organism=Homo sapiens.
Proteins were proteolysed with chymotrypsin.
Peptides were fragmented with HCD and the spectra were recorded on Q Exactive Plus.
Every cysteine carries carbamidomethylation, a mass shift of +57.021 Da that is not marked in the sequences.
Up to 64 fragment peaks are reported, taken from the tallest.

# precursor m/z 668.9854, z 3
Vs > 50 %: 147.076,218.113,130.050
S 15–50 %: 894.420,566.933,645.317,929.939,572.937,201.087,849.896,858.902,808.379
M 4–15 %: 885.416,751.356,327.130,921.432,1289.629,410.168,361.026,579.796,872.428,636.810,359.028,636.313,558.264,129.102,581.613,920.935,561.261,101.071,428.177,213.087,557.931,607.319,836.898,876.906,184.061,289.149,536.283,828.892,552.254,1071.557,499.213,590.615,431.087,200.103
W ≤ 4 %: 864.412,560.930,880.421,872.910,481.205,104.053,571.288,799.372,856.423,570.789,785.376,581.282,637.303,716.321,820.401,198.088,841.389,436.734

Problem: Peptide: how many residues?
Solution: Residue count: 18.

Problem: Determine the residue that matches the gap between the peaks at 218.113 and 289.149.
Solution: The match is alanine (A): gap 71.036, residue mass 71.037.

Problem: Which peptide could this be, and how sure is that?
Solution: KKERNTDQASMPDNTAAQ
How sure: near certain, 99%

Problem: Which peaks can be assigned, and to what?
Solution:
* 101.071 = immonium Q
* 104.053 = immonium M
* 129.102 = b2++
* 130.050 = y1-NH3
* 147.076 = y1
* 200.103 = y2-H2O
* 201.087 = y2-NH3
* 213.087 = internal PD
* 218.113 = y2
* 289.149 = y3
* 327.130 = internal PDN
* 428.177 = internal PDNT
* 436.734 = b7++
* 499.213 = internal PDNTA
* 536.283 = b9++
* 570.789 = b10-H2O++
* 571.288 = b10-NH3++
* 579.796 = b10++
* 636.313 = b11-H2O++
* 636.810 = b11-NH3++
* 645.317 = b11++
* 716.321 = y7
* 751.356 = b13++
* 799.372 = b14-H2O++
* 808.379 = b14++
* 849.896 = b15-H2O++
* 858.902 = b15++
* 885.416 = b16-H2O++
* 894.420 = b16++
* 920.935 = b17-H2O++
* 921.432 = b17-NH3++
* 929.939 = b17++
* 1071.557 = b9
* 1289.629 = b11

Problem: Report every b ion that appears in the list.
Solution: b2, b7, b9, b10, b11, b13, b14, b15, b16 and b17.